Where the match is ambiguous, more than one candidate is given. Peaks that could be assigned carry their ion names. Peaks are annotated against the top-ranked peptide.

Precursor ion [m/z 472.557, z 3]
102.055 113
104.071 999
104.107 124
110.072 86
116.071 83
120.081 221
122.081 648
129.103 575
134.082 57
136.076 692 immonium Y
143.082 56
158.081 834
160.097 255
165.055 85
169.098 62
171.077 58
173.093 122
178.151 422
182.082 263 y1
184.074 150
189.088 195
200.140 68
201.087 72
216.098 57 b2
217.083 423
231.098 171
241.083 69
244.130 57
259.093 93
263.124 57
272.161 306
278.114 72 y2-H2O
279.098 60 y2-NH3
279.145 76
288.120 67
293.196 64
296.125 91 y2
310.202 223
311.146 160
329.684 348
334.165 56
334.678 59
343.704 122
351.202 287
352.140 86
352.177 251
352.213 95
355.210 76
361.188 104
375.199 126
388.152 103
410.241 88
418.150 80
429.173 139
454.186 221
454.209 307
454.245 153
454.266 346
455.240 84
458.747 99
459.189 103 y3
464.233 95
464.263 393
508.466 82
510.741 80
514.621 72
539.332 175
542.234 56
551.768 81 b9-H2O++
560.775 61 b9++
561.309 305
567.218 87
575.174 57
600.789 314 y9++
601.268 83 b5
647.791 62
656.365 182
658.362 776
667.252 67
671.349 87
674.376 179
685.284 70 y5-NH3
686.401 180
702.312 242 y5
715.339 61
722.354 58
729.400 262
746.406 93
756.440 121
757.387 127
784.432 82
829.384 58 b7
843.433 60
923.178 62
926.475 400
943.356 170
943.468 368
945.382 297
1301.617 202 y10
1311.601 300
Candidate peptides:
1. NTDRNIDKYNY	90%
PTMs: none; Calculated mass: 1414.6477 Da; Bond coverage: 8 of 10; Protein: Protein TASOR (TASOR, Q9UK61); Order not fixed by the main ion series: D3-N5

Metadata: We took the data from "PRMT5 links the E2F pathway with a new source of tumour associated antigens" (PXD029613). organism=Homo sapiens. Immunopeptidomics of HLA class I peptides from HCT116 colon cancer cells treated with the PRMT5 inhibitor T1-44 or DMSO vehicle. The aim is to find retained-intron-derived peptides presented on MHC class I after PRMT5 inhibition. Sample conditions: strain: HCT116; material: colon cancer cells. No enzymatic digestion preceded the measurement of these peptides. Instrument = Orbitrap Fusion Lumos.